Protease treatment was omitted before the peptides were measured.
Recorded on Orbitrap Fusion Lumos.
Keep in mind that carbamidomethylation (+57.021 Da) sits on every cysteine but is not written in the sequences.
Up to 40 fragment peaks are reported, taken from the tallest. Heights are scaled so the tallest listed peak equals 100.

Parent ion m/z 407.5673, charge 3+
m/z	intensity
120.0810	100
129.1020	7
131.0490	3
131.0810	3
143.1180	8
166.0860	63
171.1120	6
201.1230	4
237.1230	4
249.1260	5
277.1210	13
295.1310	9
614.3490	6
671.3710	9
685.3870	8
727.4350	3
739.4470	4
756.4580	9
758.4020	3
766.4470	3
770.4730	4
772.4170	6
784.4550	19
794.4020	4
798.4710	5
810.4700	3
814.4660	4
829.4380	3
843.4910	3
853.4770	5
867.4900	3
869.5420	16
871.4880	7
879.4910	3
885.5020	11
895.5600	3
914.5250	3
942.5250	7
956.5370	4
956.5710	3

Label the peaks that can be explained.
[(166.09, "y1 +F"), (237.12, "y2 +A"), (171.11, "b2 +VA"), (671.37, "b6"), (784.46, "b7 +L"), (766.45, "b7-H2O"), (143.12, "a2"), (756.46, "a7"), (201.12, "IS internal"), (120.08, "immonium F")]

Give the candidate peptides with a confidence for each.
VAKKEDLISAF (very high)

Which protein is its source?
Ribosome maturation protein SBDS (SBDS, Q9Y3A5, Homo sapiens), residues 65 to 75.